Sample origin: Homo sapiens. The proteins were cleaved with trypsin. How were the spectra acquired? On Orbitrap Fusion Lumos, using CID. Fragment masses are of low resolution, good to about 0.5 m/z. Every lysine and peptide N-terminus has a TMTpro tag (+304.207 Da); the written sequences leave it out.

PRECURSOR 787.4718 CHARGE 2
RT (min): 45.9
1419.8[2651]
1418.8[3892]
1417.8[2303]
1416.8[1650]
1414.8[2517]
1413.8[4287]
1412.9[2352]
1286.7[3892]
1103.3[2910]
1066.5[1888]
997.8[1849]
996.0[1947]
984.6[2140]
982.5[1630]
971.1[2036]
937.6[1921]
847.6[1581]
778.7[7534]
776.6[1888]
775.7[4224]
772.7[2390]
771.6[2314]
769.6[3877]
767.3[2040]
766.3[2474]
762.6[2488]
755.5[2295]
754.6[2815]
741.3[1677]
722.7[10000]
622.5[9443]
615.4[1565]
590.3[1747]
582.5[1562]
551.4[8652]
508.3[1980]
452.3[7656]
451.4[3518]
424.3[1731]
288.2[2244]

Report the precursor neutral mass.
Computed: 1572.929 Da. Method: (m/z − 1.00728) × 2.

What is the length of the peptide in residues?
The peptide is 9 residues long.

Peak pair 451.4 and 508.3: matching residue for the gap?
The difference is 56.9, which corresponds to glycine (G), residue mass 57.0.

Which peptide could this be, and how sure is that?
TAISLFEGK
Estimated confidence: 98%
Close rivals: none in contention

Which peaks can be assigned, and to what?
778.7 (prec-18(2+)), 451.4 (y1), 762.6 (a5), 772.7 (b5-18), 984.6 (y6), 508.3 (y2), 937.6 (b6), 1066.5 (b7), 590.3 (b3)